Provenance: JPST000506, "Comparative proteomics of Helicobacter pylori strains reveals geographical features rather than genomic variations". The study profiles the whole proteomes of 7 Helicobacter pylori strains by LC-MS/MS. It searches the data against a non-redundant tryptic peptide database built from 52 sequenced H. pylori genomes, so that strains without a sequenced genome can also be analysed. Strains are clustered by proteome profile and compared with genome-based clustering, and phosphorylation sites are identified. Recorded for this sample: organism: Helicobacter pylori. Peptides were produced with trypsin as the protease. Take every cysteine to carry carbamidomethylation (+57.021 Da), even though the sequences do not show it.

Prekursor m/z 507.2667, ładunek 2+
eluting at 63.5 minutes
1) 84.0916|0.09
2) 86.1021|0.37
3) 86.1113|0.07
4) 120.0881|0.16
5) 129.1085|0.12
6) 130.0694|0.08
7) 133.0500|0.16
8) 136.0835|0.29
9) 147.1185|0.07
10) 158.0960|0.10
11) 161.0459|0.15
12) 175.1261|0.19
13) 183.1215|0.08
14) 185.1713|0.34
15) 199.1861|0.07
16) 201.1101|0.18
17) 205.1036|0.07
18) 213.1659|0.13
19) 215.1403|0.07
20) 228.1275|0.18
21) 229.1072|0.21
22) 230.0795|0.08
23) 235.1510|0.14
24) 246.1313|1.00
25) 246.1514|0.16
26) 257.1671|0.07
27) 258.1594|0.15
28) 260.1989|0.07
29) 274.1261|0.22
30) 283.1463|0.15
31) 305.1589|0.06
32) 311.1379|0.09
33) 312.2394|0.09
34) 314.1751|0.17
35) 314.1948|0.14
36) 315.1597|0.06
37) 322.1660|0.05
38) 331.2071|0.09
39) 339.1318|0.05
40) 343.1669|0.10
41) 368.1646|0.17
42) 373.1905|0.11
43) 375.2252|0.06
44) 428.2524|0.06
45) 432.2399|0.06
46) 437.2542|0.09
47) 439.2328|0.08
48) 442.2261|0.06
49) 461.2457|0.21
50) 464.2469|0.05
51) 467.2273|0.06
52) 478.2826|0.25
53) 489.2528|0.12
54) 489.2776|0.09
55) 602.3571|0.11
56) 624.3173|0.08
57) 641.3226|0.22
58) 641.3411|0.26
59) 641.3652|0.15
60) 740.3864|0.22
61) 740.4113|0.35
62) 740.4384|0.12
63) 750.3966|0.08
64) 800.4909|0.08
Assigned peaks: {"y3": 331.2071, "y4": 478.2826, "y5": 641.3411, "y6": 740.4113, "b2": 274.1261, "b3": 373.1905, "y1-NH3": 158.0960, "y2-NH3": 257.1671, "y3-NH3": 314.1751, "y4-NH3": 461.2457, "y5-NH3": 624.3173, "a2": 246.1313, "int(YFG)": 368.1646, "int(VYFG)": 467.2273}
Assignment: CLVYFGVR
P(correct): 99%
Precursor error: +2.4 ppm | Explained intensity: 34% | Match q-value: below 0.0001 | Precursor neutral mass: 1012.519 Da | Residues the ladder does not order: C1-L2, G6-R8